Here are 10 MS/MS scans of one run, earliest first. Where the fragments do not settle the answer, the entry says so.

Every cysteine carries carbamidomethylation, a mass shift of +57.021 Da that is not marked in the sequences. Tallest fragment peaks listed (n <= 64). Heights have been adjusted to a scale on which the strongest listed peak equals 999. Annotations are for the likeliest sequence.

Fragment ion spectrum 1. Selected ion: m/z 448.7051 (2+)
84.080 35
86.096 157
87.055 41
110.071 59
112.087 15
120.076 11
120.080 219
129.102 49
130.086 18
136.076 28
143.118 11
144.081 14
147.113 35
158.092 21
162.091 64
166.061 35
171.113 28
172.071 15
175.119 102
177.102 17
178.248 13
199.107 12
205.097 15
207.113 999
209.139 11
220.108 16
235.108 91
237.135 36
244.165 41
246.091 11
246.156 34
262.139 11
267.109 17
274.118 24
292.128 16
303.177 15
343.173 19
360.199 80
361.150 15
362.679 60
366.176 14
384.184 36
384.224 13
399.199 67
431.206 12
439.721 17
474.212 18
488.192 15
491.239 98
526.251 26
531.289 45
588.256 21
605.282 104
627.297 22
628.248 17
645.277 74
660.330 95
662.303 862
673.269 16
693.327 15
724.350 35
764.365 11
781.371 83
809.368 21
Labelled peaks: 87.055 imm N | 112.087 imm R-NH3 | 120.080 imm F | 158.092 y1-NH3 | 172.071 int GN | 175.119 y1 | 177.102 int FG-CO | 205.097 int FG | 207.113 a2 | 235.108 b2 | 246.091 int NM | 246.156 y2 | 274.118 b3-H2O | 292.128 b3 | 343.173 y3-NH3 | 360.199 y3 | 474.212 y4-NH3 | 491.239 y4 | 588.256 y5-NH3 | 605.282 y5 | 645.277 y6-NH3 | 662.303 y6 | 809.368 y7
Candidate: SFGNMNAR (99%)
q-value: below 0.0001

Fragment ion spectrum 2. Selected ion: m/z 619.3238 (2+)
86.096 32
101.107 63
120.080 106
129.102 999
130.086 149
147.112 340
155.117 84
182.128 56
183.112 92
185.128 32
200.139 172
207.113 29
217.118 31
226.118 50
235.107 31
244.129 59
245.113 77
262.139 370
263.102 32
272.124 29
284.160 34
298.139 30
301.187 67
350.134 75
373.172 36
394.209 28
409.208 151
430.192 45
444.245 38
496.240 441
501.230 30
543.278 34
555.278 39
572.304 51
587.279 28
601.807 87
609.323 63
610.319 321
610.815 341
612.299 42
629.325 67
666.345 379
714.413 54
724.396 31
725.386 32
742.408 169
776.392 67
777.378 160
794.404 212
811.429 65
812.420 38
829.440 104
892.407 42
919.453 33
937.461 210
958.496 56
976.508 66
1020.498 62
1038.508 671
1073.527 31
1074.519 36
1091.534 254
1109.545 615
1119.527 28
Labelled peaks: 86.096 imm L/I | 101.107 a1 | 129.102 y1-H2O | 130.086 y1-NH3 | 147.112 y1 | 207.113 int YA-CO | 235.107 int YA | 244.129 y2-H2O | 245.113 y2-NH3 | 262.139 y2 | 350.134 int YAD | 373.172 int DKE | 496.240 y4 | 501.230 int QDKE | 555.278 y9 2+ | 609.323 y5 | 610.319 parent-H2O 2+ | 610.815 parent-NH3 2+ | 612.299 b5-NH3 | 629.325 b5 | 714.413 a6 | 724.396 b6-H2O | 725.386 b6-NH3 | 742.408 b6 | 958.496 b8-H2O | 976.508 b8 | 1073.527 b9-H2O | 1091.534 b9 | 1109.545 y9
Candidate: KQDKELYADK (40%) or KQDKLEYADK (30%) or something else (30%)

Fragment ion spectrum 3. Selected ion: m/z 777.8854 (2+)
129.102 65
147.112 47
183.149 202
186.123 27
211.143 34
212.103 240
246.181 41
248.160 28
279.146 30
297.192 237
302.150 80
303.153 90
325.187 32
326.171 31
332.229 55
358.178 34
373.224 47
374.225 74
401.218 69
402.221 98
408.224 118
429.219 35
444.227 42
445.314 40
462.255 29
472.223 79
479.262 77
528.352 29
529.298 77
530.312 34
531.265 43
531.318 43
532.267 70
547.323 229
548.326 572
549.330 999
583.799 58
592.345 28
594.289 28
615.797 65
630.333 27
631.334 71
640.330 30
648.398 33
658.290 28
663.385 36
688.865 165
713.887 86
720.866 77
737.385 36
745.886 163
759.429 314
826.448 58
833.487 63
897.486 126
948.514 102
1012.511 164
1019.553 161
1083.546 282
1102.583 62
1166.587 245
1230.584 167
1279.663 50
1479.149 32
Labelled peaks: 129.102 y1-H2O | 147.112 y1 | 212.103 b3 | 297.192 a4 | 325.187 b4 | 332.229 y3 | 358.178 int PIM(ox) | 408.224 b5-CH4SO | 429.219 int PIM(ox)A | 444.227 a5 | 445.314 y4 | 472.223 b5 | 479.262 b6-CH4SO | 528.352 y5-CH4SO | 583.799 y11-CH4SO 2+ | 592.345 y5 | 594.289 b7-CH4SO | 615.797 y11 2+ | 658.290 b7 | 663.385 y6 | 688.865 y13-CH4SO 2+ | 720.866 y13 2+ | 745.886 parent-CH4SO 2+ | 826.448 y7 | 833.487 y8-CH4SO | 897.486 y8 | 948.514 y9-CH4SO | 1012.511 y9 | 1019.553 y10-CH4SO | 1083.546 y10 | 1166.587 y11-CH4SO | 1230.584 y11 | 1279.663 y12-CH4SO
Candidate: GGPIM(ox)ADAYAM(ox)LGKK (99%)
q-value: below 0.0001

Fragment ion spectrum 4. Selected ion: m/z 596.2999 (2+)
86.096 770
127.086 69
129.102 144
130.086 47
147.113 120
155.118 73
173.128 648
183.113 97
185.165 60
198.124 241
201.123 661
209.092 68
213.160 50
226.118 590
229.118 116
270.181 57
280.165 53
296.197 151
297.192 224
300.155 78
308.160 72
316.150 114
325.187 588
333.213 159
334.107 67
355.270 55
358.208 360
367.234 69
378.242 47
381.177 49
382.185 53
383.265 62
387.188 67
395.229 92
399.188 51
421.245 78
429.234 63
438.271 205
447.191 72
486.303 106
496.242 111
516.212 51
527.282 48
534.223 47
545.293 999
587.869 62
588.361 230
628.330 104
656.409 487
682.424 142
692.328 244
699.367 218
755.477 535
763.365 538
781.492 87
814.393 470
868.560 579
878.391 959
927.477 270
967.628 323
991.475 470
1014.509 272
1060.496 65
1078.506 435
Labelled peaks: 86.096 imm L/I | 129.102 y1-H2O | 130.086 y1-NH3 | 147.113 y1 | 173.128 a2 | 183.113 b2-H2O | 201.123 b2 | 229.118 int LD | 296.197 b3-H2O | 300.155 int LDA | 316.150 int SLD | 333.213 y3 | 334.107 int DAM(ox) | 382.185 y7 2+ | 387.188 int SLDA | 399.188 int PDSV | 429.234 b4 | 447.191 int LDAM(ox) | 496.242 y9 2+ | 527.282 y5-H2O | 545.293 y5 | 628.330 y6-CH4SO | 692.328 y6 | 699.367 y7-CH4SO | 763.365 y7 | 814.393 y8-CH4SO | 878.391 y8 | 927.477 y9-CH4SO | 991.475 y9 | 1014.509 y10-CH4SO | 1060.496 y10-H2O | 1078.506 y10
Candidate: LSLDAM(ox)PDSVK (99%)
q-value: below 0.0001

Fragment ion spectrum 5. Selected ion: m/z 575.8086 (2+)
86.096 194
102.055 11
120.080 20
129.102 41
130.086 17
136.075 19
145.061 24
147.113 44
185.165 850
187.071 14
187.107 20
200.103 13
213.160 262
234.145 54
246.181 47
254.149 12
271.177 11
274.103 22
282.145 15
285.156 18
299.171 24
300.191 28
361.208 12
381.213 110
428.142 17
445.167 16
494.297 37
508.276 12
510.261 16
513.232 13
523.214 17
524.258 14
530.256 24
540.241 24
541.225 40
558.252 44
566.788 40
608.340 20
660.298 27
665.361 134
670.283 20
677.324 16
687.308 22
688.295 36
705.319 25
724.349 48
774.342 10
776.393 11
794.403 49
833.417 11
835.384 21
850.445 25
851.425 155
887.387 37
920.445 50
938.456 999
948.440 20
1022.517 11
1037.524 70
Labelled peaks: 86.096 imm L/I | 102.055 imm E | 120.080 imm F | 129.102 y1-H2O | 130.086 y1-NH3 | 145.061 int SG | 147.113 y1 | 185.165 a2 | 187.071 int GE | 187.107 int VS | 213.160 b2 | 234.145 y2 | 274.103 int SGE | 285.156 int GNL | 300.191 b3 | 381.213 y3 | 494.297 y4 | 510.261 y10-H2O 2+ | 608.340 y5 | 665.361 y6 | 776.393 y7-H2O | 794.403 y7 | 833.417 y8-H2O | 851.425 y8 | 920.445 y9-H2O | 938.456 y9 | 1037.524 y10
Candidate: LVSGEGNLFSK (99%)
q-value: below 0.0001
Likely also present: QGLQSEFDVK (2+, m/z 575.79): 246.181 y2 | 299.171 b3 | 361.208 y3 | 508.276 y4 | 724.349 y6 | 1022.517 y9

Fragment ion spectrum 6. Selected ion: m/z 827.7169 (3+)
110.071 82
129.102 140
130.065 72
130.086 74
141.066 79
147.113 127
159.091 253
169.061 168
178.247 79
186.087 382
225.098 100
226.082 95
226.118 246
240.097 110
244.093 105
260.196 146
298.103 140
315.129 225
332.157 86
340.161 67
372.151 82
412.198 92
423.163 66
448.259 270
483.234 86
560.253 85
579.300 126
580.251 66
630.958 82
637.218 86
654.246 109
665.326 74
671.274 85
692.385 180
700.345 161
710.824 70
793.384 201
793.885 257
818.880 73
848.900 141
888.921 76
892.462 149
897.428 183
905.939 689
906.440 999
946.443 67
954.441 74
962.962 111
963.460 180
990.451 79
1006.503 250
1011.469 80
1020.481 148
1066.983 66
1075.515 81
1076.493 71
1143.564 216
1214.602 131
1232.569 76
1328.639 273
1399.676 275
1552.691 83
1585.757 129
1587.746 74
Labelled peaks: 110.071 imm H | 129.102 y1-H2O | 130.086 y1-NH3 | 147.113 y1 | 159.091 imm W | 169.061 b2-NH3 | 186.087 b2 | 226.082 int NE-H2O | 226.118 int PQ | 244.093 int NE | 260.196 y2 | 298.103 b3-NH3 | 315.129 b3 | 340.161 int NPQ | 372.151 int NEQ | 412.198 int PQW | 448.259 y4 | 483.234 int PQWA | 579.300 y5 | 654.246 b6-NH3 | 671.274 b6 | 692.385 y6 | 700.345 y13 2+ | 793.384 y14 2+ | 793.885 y14 2+ M+1 | 848.900 y15-NH3 2+ | 892.462 y8 | 897.428 y16-NH3 2+ | 905.939 y16 2+ | 906.440 y16 2+ M+1 | 954.441 y17-NH3 2+ | 962.962 y17 2+ | 963.460 y17 2+ M+1 | 1006.503 y9 | 1011.469 y18-NH3 2+ | 1143.564 y10 | 1214.602 y11 | 1328.639 y12 | 1399.676 y13 | 1585.757 y14
Candidate: ANEQNNPQWANAHNAELMGMLK (99%)
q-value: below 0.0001

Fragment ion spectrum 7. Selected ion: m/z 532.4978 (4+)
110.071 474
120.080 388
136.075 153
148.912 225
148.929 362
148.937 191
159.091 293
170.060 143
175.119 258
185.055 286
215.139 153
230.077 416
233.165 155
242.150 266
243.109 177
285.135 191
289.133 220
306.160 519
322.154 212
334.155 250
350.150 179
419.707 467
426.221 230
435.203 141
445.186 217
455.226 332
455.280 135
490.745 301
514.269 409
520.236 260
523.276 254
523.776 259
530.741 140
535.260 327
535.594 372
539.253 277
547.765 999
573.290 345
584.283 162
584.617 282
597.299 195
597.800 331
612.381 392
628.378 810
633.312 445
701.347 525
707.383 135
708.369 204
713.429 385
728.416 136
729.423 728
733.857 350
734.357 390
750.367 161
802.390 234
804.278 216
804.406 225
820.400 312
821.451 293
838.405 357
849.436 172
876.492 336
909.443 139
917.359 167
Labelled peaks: 110.071 imm H | 120.080 imm F | 175.119 y1 | 230.077 b2 | 419.707 y6 2+ | 426.221 y3 | 455.226 y7 2+ | 490.745 y8 2+ | 535.260 y13 3+ | 535.594 y13 3+ M+1 | 539.253 y9-NH3 2+ | 547.765 y9 2+ | 573.290 y4 | 584.283 y14 3+ | 584.617 y14 3+ M+1 | 597.299 y10 2+ | 633.312 y15 3+ | 701.347 y5 | 733.857 y12 2+ | 734.357 y12 2+ M+1 | 802.390 y13 2+ | 804.278 b6-NH3 | 838.405 y6 | 909.443 y7 | 917.359 b7-NH3
Candidate: DNFFHCLVNAAHQFHNR (99%)
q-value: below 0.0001

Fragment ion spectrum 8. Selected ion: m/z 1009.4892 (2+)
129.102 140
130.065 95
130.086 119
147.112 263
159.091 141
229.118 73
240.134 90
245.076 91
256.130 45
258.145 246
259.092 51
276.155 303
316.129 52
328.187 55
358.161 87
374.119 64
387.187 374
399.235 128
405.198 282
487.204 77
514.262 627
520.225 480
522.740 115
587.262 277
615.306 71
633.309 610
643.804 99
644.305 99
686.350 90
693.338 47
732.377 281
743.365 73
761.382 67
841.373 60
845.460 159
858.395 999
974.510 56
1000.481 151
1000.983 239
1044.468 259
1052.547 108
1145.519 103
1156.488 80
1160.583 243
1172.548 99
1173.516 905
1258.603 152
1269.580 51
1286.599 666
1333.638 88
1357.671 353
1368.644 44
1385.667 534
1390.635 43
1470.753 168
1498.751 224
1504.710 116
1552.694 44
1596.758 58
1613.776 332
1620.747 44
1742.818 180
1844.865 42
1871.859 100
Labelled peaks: 129.102 y1-H2O | 130.086 y1-NH3 | 147.112 y1 | 159.091 imm W | 229.118 int LD | 245.076 int ED | 258.145 y2-H2O | 259.092 int EE | 276.155 y2 | 316.129 int WE | 328.187 int VLD | 358.161 int IED | 374.119 int DEE | 387.187 y3-H2O | 399.235 b3 | 405.198 y3 | 487.204 int LDEE | 514.262 b4 | 520.225 y4 | 522.740 b9 2+ | 587.262 b10 2+ | 615.306 b5 | 633.309 y5 | 643.804 b11 2+ | 644.305 b11 2+ M+1 | 686.350 b6 | 693.338 b12 2+ | 732.377 y6 | 743.365 b7 | 841.373 b8-NH3 | 845.460 y7 | 858.395 b8 | 974.510 y8 | 1000.481 parent-H2O 2+ | 1000.983 parent-NH3 2+ | 1044.468 b9 | 1145.519 a10 | 1156.488 b10-NH3 | 1160.583 y9 | 1173.516 b10 | 1258.603 a11 | 1269.580 b11-NH3 | 1286.599 b11 | 1357.671 a12 | 1368.644 b12-NH3 | 1385.667 b12 | 1470.753 a13 | 1498.751 b13 | 1504.710 y13 | 1596.758 b14-NH3 | 1613.776 b14 | 1742.818 b15 | 1871.859 b16
Candidate: RIEDTAGDWELVLDEEK (99%)
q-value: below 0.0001

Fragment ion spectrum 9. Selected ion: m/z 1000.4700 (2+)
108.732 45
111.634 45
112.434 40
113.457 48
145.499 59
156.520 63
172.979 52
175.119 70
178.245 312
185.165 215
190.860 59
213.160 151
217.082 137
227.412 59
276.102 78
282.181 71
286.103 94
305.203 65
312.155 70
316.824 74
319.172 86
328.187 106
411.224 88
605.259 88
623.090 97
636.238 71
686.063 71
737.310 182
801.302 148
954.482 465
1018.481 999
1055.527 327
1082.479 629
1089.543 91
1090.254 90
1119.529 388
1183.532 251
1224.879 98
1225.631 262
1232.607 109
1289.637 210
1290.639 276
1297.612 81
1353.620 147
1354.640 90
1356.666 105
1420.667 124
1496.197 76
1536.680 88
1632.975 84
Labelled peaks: 175.119 y1 | 185.165 a2 | 213.160 b2 | 276.102 int SMG | 282.181 int PLA | 319.172 y3 | 328.187 b3 | 411.224 b4-H2O | 737.310 y7-CH4SO | 801.302 y7 | 1018.481 y10-CH4SO | 1082.479 y10 | 1119.529 y11-CH4SO | 1183.532 y11 | 1232.607 y12-CH4SO | 1289.637 y13-CH4SO | 1290.639 y13-CH4SO M+1 | 1353.620 y13 | 1420.667 y14-CH4SO
Candidate: VIDTSMGLTPLAGM(ox)M(ox)MGSR (30%) or VIDTSMGLTPLAGM(ox)MM(ox)GSR (30%) or VIDTSMGLTPLAGMM(ox)M(ox)GSR (30%)

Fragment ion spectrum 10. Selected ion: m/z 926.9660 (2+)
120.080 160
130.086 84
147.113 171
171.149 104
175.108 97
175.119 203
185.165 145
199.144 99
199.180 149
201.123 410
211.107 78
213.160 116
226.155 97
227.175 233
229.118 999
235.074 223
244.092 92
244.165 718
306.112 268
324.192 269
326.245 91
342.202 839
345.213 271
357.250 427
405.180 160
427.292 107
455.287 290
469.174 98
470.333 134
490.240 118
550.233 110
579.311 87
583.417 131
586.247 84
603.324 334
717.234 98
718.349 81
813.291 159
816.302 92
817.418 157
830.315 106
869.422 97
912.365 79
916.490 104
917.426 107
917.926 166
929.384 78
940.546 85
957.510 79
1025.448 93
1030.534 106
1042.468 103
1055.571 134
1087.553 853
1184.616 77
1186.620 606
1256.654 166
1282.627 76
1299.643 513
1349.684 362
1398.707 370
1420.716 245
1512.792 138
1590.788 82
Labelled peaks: 171.149 a2 | 175.119 y1 | 199.144 b2 | 306.112 int SM(ox)A | 405.180 int VSM(ox)A | 469.174 int SM(ox)AY | 490.240 y3 | 603.324 y4 | 718.349 y5 | 817.418 y6 | 916.490 y7 | 1030.534 y8 | 1087.553 y9 | 1186.620 y10 | 1349.684 y11 | 1420.716 y12 | 1590.788 y14-CH4SO
Candidate: VVSM(ox)AYVGNVVDLWER (99%)
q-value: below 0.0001
Likely also present: EVLLVDEDNNELILPK (2+, m/z 927.00): 147.113 y1 | 229.118 b2 | 244.165 y2 | 342.202 b3 | 357.250 y3 | 455.287 b4 | 470.333 y4 | 583.417 y5 | 940.546 y8 | 1055.571 y9 | 1184.616 y10 | 1299.643 y11 | 1398.707 y12

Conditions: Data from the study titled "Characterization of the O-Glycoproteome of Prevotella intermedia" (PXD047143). The sample was obtained from Prevotella intermedia ATCC 25611 = DSM 20706. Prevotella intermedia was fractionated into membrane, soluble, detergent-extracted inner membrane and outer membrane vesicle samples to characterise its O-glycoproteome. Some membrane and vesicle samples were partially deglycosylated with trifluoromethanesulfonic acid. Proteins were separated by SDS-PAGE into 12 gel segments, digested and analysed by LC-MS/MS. Recorded for this sample: strain: ATCC 25611. Protein cleavage by trypsin. Data acquired on Orbitrap Fusion Lumos.